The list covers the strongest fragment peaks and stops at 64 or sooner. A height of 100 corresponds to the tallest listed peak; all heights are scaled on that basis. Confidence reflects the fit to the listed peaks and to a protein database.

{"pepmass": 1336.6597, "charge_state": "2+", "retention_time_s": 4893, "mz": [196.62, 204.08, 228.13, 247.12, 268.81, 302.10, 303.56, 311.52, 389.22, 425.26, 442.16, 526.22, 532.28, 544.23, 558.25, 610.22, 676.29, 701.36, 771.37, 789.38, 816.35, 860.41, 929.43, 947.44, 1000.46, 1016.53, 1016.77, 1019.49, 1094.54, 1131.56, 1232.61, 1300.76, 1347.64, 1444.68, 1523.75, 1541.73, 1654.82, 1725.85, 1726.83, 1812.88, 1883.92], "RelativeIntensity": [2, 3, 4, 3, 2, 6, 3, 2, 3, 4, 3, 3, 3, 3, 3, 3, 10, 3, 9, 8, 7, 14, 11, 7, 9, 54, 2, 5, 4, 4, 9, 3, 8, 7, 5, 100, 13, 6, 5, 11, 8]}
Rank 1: DADVQFLASALPPDTDPAFFEHLR
Confidence in the match: 99%
Molecular formula: C122H178N30O38
Theoretical neutral mass: 2671.2918 Da
Mass error: +4.9 ppm
Bond coverage: 14 of 23
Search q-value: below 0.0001
Measured neutral mass: 2671.305 Da
Residues whose order the peaks leave open: D1-D3, V4-F6, P17-F19, F20-E21, H22-R24
Annotation:
int. VQ: 228.13
b_3+: 302.10
int. QFL: 389.22
y_3+: 425.26
b_6+: 676.29
y_5+: 701.36
y_13++: 771.37
b_7+: 789.38
b_8+: 860.41
b_9-H2O+: 929.43
b_9+: 947.44
b_10-H2O+: 1000.46
y_8+: 1016.53
b_11+: 1131.56
y_10+: 1232.61
y_11+: 1347.64
y_12+: 1444.68
b_15-H2O+: 1523.75
b_15+: 1541.73
y_14+: 1654.82
y_15+: 1725.85
y_16+: 1812.88
y_17+: 1883.92

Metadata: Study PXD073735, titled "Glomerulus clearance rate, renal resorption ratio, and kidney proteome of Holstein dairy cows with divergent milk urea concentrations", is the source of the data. The sample was prepared from Bos taurus. Experimental condition: strain: German Holstein; material: kidney cortex and medulla; medium: total mixed ration, 15% crude protein. Proteolytic enzyme: trypsin. The instrument was Q Exactive HF.